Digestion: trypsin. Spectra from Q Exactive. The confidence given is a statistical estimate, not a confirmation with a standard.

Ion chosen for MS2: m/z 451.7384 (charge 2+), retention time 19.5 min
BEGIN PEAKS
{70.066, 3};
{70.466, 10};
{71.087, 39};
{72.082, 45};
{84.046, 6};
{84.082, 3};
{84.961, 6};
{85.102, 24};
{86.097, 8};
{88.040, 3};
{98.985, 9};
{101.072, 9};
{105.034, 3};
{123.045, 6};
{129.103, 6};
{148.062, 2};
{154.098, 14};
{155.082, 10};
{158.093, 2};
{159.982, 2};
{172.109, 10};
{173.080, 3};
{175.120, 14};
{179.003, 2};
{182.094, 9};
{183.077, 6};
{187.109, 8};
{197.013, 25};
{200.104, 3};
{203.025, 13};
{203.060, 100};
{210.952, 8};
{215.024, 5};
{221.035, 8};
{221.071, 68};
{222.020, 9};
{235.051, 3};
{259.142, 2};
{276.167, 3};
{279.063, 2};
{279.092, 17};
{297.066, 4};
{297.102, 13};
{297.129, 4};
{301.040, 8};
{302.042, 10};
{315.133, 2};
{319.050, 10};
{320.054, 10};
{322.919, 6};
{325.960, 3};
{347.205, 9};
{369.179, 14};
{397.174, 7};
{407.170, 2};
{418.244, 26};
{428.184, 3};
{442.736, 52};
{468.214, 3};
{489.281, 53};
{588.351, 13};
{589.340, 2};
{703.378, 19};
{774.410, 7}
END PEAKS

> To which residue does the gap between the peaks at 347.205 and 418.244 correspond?
Subtraction gives 71.039, which matches the residue mass of alanine (A) (71.037).

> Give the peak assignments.
175.12 -> y(1), 276.17 -> y(2), 347.21 -> y(3), 418.24 -> y(4), 489.28 -> y(5), 588.35 -> y(6), 703.38 -> y(7), 774.41 -> y(8), 200.10 -> b(2), 315.13 -> b(3), 158.09 -> y(1)-NH3, 259.14 -> y(2)-NH3, 182.09 -> b(2)-H2O, 183.08 -> b(2)-NH3, 397.17 -> b(4)-NH3, 468.21 -> b(5)-NH3, 101.07 -> a(1), 172.11 -> a(2), 442.74 -> precursor-H2O^2, 72.08 -> imm V, 84.05 -> imm Q-NH3, 88.04 -> imm D

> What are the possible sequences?
QADVAAATR 99%

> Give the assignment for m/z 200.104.
m/z 200.104 is b(2): the first 2 residues (QA), charge 1+.

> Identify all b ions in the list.
b2 and b3.

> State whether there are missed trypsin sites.
No site was missed.

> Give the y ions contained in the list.
y1, y2, y3, y4, y5, y6, y7 and y8.